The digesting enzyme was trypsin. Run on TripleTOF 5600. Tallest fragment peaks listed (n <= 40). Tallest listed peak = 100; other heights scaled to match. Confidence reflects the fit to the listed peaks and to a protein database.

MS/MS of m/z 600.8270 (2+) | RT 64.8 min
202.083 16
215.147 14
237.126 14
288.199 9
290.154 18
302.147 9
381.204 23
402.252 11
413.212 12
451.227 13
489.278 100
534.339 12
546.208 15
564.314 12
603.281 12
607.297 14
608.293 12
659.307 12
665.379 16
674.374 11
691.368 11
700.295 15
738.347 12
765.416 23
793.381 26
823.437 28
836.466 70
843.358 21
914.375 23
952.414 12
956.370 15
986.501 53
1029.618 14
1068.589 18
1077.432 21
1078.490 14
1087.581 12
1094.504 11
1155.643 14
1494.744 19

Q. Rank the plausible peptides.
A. LTYGTMVFIR (very high)

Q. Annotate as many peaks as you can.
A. 288.199 = y2; 534.339 = y4; 665.379 = y5; 823.437 = y7; 986.501 = y8; 1087.581 = y9